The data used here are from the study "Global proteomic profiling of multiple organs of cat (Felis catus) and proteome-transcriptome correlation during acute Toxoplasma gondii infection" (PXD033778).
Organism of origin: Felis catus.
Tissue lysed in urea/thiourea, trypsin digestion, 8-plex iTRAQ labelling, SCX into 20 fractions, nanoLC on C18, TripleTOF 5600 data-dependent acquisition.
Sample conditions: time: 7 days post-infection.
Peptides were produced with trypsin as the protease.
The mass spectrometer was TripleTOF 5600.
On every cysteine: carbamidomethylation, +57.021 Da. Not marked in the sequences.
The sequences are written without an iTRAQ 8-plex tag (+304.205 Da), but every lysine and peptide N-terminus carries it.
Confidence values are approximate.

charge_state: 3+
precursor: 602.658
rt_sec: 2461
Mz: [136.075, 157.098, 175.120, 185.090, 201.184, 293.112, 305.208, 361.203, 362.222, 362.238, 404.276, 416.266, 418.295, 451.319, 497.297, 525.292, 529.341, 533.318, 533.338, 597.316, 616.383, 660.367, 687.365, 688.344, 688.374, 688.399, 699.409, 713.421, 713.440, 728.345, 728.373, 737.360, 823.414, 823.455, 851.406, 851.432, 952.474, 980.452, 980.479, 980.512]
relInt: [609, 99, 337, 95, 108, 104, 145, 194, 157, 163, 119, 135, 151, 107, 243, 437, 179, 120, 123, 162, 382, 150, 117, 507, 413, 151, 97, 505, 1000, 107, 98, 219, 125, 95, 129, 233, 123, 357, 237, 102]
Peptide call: GYYYEIPSIGAIR
Confidence in the match: 99%
Modified residues: only the fixed ones; Formula: C78[13C]7H128N19[15N]O23; Theoretical neutral mass: 1804.9666 Da; Bond coverage: 9 of 12; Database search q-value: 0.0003; Organism: Felis catus; Residues the ladder does not order: G10-I12
Assigned peaks: 136.075 -> Y immonium, 175.120 -> y1, 362.238 -> b1, 416.266 -> y4, 529.341 -> y5, 616.383 -> y6, 660.367 -> a3, 688.374 -> b3, 713.440 -> y7, 851.432 -> b4, 980.479 -> b5